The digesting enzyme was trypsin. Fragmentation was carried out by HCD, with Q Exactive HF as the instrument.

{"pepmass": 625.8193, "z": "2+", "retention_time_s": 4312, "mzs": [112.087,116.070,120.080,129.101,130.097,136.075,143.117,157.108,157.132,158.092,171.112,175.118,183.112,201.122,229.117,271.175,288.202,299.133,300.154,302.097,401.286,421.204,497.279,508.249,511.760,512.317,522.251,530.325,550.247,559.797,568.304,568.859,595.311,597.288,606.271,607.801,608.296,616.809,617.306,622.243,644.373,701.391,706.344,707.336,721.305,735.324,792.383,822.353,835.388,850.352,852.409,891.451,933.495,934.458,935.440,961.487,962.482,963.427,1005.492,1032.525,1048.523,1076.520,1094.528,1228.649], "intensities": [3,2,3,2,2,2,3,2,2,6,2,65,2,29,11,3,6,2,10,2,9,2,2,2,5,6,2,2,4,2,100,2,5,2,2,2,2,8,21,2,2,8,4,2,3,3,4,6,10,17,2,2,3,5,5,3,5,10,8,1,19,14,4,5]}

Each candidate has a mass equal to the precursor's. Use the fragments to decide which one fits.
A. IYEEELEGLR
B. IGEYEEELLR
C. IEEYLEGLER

B.

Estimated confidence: 99%
Peak identities: 175.118 [y1], 288.202 [y2], 401.286 [y3], 530.325 [y4], 171.112 [b2], 300.154 [b3], 721.305 [b6], 963.427 [b8], 1076.520 [b9], 157.108 [y1-H2O], 158.092 [y1-NH3], 271.175 [y2-NH3], 512.317 [y4-H2O], 143.117 [a2], 616.809 [p-H2O(2+)], 617.306 [p-NH3(2+)], 112.087 [imm(R-NH3)], 136.075 [imm(Y)]